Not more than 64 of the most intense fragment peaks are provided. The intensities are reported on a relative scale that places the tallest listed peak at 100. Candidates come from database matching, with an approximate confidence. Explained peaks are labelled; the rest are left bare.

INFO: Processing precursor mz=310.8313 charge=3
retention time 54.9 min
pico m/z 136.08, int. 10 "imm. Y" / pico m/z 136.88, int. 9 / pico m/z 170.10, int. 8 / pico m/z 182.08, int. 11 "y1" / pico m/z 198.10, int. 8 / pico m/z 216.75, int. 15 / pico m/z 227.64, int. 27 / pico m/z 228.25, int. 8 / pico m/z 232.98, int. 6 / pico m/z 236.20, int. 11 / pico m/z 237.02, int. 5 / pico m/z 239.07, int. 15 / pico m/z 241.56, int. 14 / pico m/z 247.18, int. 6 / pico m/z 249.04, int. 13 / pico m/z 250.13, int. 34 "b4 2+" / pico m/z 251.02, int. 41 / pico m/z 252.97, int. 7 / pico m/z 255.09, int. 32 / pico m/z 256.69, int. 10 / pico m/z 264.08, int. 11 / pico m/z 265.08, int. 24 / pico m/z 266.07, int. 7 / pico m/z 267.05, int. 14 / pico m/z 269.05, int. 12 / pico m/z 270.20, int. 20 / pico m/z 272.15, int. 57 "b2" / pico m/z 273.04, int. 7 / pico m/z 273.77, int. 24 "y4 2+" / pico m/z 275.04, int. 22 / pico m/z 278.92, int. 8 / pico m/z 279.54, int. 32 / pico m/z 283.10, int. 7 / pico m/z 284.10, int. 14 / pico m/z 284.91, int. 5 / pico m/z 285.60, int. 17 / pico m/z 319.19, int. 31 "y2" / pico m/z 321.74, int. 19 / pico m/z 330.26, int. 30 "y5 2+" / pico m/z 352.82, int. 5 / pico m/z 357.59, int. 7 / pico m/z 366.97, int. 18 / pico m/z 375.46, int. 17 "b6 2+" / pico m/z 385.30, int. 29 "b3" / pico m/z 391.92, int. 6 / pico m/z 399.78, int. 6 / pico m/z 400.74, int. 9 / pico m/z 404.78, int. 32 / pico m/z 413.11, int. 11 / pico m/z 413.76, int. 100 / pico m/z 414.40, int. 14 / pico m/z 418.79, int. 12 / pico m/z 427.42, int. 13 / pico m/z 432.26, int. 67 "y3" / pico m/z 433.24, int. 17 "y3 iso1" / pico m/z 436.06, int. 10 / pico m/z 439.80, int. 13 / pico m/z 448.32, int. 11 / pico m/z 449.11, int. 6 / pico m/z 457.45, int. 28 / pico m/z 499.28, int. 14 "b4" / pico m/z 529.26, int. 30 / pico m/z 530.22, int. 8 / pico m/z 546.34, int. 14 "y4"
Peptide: DRLNIHY, confident
Mods: none
Monoisotopic mass: 929.4719 Da
Explained intensity: 31%
Bond coverage: 5 of 6
Protein match: Probable arginine--tRNA ligase, cytoplasmic (mrs1, O74781)
Residues: 294-300
Species: Schizosaccharomyces pombe
Observed mass: 929.472 Da
Residues whose order the peaks leave open: D1-R2

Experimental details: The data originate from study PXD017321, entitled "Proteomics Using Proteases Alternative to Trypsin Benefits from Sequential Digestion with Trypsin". The sample comes from Schizosaccharomyces pombe OY26. The study compares proteases alternative to trypsin (elastase, AspN, GluC, chymotrypsin, proteinase K), alone or in sequential digestion with trypsin, for protein identification and sequence coverage in fission yeast whole cell lysates. The runs deposited here are replicate digests of one lysate with AspN or GluC. The proteins had been digested by Asp-N. For these measurements the instrument was LTQ Orbitrap Elite and fragmentation was done by CID. Fragments were measured at unit resolution, so match them within 0.5 m/z.